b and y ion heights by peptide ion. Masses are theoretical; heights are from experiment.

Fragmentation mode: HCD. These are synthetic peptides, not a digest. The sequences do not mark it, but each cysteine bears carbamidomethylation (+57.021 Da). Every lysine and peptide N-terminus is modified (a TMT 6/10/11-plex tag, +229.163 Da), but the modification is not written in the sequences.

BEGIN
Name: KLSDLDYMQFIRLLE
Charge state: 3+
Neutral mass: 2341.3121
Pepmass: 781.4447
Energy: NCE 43
Peak, Peak m/z, Intensity, annotation
1, 148.060, 0.040, y1+
2, 294.218, 0.110, b1++
3, 350.760, 0.050, b2++
4, 394.276, 0.050, b3++
5, 451.789, 0.800, b4++
6, 508.331, 0.060, b5++
7, 530.330, 0.070, y4+
8, 565.845, 1.000, b6++
9, 587.428, 0.060, b1+
10, 643.414, 0.060, y5+
11, 647.376, 0.300, b7++
12, 700.512, 0.020, b2+
13, 712.897, 0.140, b8++
14, 776.926, 0.160, b9++
15, 790.482, 0.100, y6+
16, 850.460, 0.030, b10++
17, 902.571, 0.070, b4+
18, 907.002, 0.010, b11++
19, 918.541, 0.110, y7+
20, 1049.581, 0.090, y8+
21, 1130.682, 0.090, b6+
22, 1212.645, 0.170, y9+
23, 1293.745, 0.020, b7+
24, 1327.672, 0.040, y10+
25, 1424.786, 0.020, b8+
26, 1440.755, 0.050, y11+
27, 1642.815, 0.010, y13+
28, 1755.899, 0.010, y14+
END

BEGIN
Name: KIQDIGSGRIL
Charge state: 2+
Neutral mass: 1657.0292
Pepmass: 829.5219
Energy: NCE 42
Peak, Peak m/z, Intensity, annotation
1, 245.186, 0.030, y2+
2, 401.287, 0.030, y3+
3, 458.309, 0.050, y4+
4, 528.845, 0.050, b5++
5, 545.341, 0.040, y5+
6, 557.355, 0.090, b6++
7, 587.428, 0.310, b1+
8, 600.871, 0.050, b7++
9, 602.362, 0.250, y6+
10, 629.382, 0.060, b8++
11, 700.512, 0.090, b2+
12, 707.433, 0.160, b9++
13, 715.446, 1.000, y7+
14, 828.571, 0.090, b3+
15, 830.473, 0.080, y8+
16, 943.598, 0.480, b4+
17, 958.532, 0.070, y9+
18, 1071.616, 0.080, y10+
19, 1257.757, 0.030, b8+
END

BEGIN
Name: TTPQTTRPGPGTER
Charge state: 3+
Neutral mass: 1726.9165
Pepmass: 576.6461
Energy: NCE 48
Peak, Peak m/z, Intensity, annotation
1, 175.119, 0.870, y1+
2, 280.145, 0.080, y5++
3, 304.162, 0.070, y2+
4, 331.218, 0.340, b1+
5, 357.182, 0.080, y7++
6, 405.209, 0.040, y3+
7, 432.266, 1.000, b2+
8, 435.233, 0.030, y8++
9, 462.231, 0.060, y4+
10, 485.757, 0.030, y9++
11, 508.290, 0.050, b7++
12, 536.281, 0.020, y10++
13, 559.283, 0.180, y5+
14, 585.327, 0.050, b9++
15, 616.305, 0.240, y6+
16, 648.836, 0.160, y12++
17, 657.377, 0.230, b4+
18, 662.365, 0.060, b11++
19, 712.888, 0.020, b12++
20, 713.358, 0.820, y7+
21, 758.425, 0.050, b5+
22, 777.410, 0.030, b13++
23, 859.472, 0.030, b6+
END

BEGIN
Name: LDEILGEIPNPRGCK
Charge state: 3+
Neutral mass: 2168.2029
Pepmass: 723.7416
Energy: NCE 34
Peak, Peak m/z, Intensity, annotation
1, 343.254, 0.123, b1+
2, 376.276, 0.062, y1+
3, 423.745, 0.138, y5++
4, 458.281, 0.277, b2+
5, 529.292, 0.169, y7++
6, 536.306, 0.015, y2+
7, 585.834, 1.000, y8++
8, 587.324, 0.185, b3+
9, 593.328, 0.092, y3+
10, 650.356, 0.031, y9++
11, 678.866, 0.169, y10++
12, 700.408, 0.215, b4+
13, 735.408, 0.231, y11++
14, 788.948, 0.031, b12++
15, 791.951, 0.138, y12++
16, 813.492, 0.123, b5+
17, 846.482, 0.031, y5+
18, 856.472, 0.261, y13++
19, 870.513, 0.077, b6+
20, 897.474, 0.031, b14++
21, 913.985, 0.169, y14++
22, 999.556, 0.354, b7+
23, 1057.577, 0.077, y7+
24, 1112.640, 0.077, b8+
25, 1356.726, 0.015, y10+
END

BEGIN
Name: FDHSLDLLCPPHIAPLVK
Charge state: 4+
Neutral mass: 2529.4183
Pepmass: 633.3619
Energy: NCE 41
Peak, Peak m/z, Intensity, annotation
1, 315.166, 0.450, b3++
2, 343.244, 0.030, y4++
3, 358.682, 0.340, b4++
4, 376.276, 0.350, y1+
5, 377.239, 0.030, b1+
6, 415.224, 0.040, b5++
7, 472.737, 1.000, b6++
8, 475.344, 0.270, y2+
9, 492.266, 0.620, b2+
10, 503.834, 0.040, y7++
11, 529.279, 0.330, b7++
12, 552.361, 0.030, y8++
13, 585.821, 0.140, b8++
14, 588.428, 0.100, y3+
15, 600.887, 0.170, y9++
16, 629.324, 0.140, b3+
17, 665.837, 0.070, b9++
18, 680.902, 0.010, y10++
19, 685.481, 0.550, y4+
20, 716.357, 0.050, b4+
21, 756.518, 0.310, y5+
22, 829.441, 0.010, b5+
23, 869.602, 0.070, y6+
24, 944.468, 0.060, b6+
25, 1006.661, 0.030, y7+
26, 1057.552, 0.020, b7+
27, 1103.714, 0.030, y8+
28, 1170.636, 0.020, b8+
END

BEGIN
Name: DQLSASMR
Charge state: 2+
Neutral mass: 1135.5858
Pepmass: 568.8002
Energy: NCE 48
Peak, Peak m/z, Intensity, annotation
1, 175.119, 0.690, y1+
2, 276.134, 0.010, y5++
3, 306.159, 0.090, y2+
4, 345.197, 0.880, b1+
5, 393.191, 0.060, y3+
6, 464.229, 0.050, y4+
7, 473.256, 1.000, b2+
8, 551.261, 0.070, y5+
9, 586.340, 0.330, b3+
10, 664.345, 0.040, y6+
11, 673.372, 0.280, b4+
12, 744.409, 0.060, b5+
13, 792.403, 0.080, y7+
14, 831.441, 0.010, b6+
END

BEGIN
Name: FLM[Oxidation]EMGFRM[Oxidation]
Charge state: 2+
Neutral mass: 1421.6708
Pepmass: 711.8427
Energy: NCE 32
Peak, Peak m/z, Intensity, annotation
1, 166.053, 0.600, y1+
2, 322.154, 0.060, y2+
3, 377.239, 1.000, b1+
4, 490.323, 0.740, b2+
5, 526.244, 0.060, y4+
6, 629.320, 0.810, b8++
7, 657.285, 0.400, y5+
8, 766.401, 0.520, b4+
9, 786.327, 0.110, y6+
10, 897.441, 0.350, b5+
11, 933.363, 0.100, y7+
12, 954.463, 0.410, b6+
13, 1046.447, 0.160, y8+
14, 1101.531, 0.340, b7+
END

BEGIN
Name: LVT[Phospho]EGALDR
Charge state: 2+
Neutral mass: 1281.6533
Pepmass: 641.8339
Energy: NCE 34
Peak, Peak m/z, Intensity, annotation
1, 175.119, 1.000, y1+
2, 290.146, 0.040, y2+
3, 343.254, 0.460, b1+
4, 403.230, 0.060, y3+
5, 442.323, 0.300, b2+
6, 474.267, 0.040, y4+
7, 531.289, 0.410, y5+
8, 660.331, 0.330, y6+
9, 752.379, 0.030, b4+
10, 880.438, 0.050, b6+
11, 993.522, 0.020, b7+
12, 1108.549, 0.050, b8+
END

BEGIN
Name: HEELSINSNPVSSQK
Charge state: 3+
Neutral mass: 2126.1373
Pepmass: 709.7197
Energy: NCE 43
Peak, Peak m/z, Intensity, annotation
1, 248.639, 0.080, b2++
2, 313.161, 0.410, b3++
3, 367.229, 0.420, b1+
4, 369.703, 0.250, b4++
5, 376.276, 0.710, y1+
6, 413.219, 0.290, b5++
7, 437.763, 0.050, y6++
8, 469.761, 0.020, b6++
9, 496.272, 0.390, b2+
10, 504.334, 0.300, y2+
11, 526.782, 0.060, b7++
12, 570.298, 0.040, b8++
13, 591.366, 0.400, y3+
14, 625.314, 0.800, b3+
15, 627.320, 0.020, b9++
16, 678.398, 1.000, y4+
17, 738.398, 0.400, b4+
18, 777.467, 0.170, y5+
19, 825.430, 0.540, b5+
20, 874.520, 0.260, y6+
21, 938.514, 0.100, b6+
22, 988.562, 0.010, y7+
23, 1052.557, 0.090, b7+
24, 1139.589, 0.010, b8+
25, 1253.632, 0.040, b9+
END

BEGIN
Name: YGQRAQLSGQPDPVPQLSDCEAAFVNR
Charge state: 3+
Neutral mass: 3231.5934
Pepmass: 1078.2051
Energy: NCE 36
Peak, Peak m/z, Intensity, annotation
1, 175.119, 0.070, y1+
2, 289.162, 0.030, y2+
3, 367.711, 0.020, b4++
4, 388.230, 0.030, y3+
5, 393.234, 0.040, b1+
6, 467.259, 0.020, b6++
7, 523.801, 0.020, b7++
8, 535.299, 0.040, y4+
9, 567.317, 0.020, b8++
10, 578.314, 0.010, b3+
11, 595.828, 0.040, b9++
12, 606.336, 0.040, y5+
13, 659.857, 0.310, b10++
14, 677.373, 0.090, y6+
15, 708.383, 0.030, b11++
16, 734.415, 0.020, b4+
17, 753.854, 0.080, y13++
18, 765.897, 1.000, b12++
19, 805.452, 0.010, b5+
20, 806.416, 0.050, y7+
21, 814.423, 0.140, b13++
22, 863.957, 0.150, b14++
23, 933.510, 0.020, b6+
24, 966.446, 0.210, y8+
25, 976.513, 0.020, b16++
26, 1046.594, 0.050, b7+
27, 1081.473, 0.060, y9+
28, 1133.626, 0.020, b8+
29, 1134.084, 0.010, b19++
30, 1168.505, 0.190, y10+
31, 1190.648, 0.050, b9+
32, 1281.589, 0.140, y11+
33, 1318.707, 0.140, b10+
34, 1409.648, 0.030, y12+
35, 1506.701, 0.350, y13+
36, 1530.786, 0.130, b12+
37, 1702.822, 0.090, y15+
38, 1726.907, 0.020, b14+
END

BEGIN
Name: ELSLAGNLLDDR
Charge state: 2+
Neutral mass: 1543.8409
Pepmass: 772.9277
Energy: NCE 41
Peak, Peak m/z, Intensity, annotation
1, 175.119, 0.660, y1+
2, 290.146, 1.000, y2+
3, 359.213, 0.470, b1+
4, 405.173, 0.060, y3+
5, 472.297, 0.220, b2+
6, 518.257, 0.030, y4+
7, 559.329, 0.360, b3+
8, 631.341, 0.040, y5+
9, 672.413, 0.240, b4+
10, 743.450, 0.190, b5+
11, 745.384, 0.020, y6+
12, 800.472, 0.170, b6+
13, 802.405, 0.080, y7+
14, 873.442, 0.090, y8+
15, 914.514, 0.280, b7+
16, 986.527, 0.050, y9+
17, 1027.599, 0.070, b8+
18, 1073.559, 0.120, y10+
19, 1140.683, 0.020, b9+
20, 1186.643, 0.120, y11+
21, 1255.710, 0.050, b10+
22, 1370.736, 0.060, b11+
END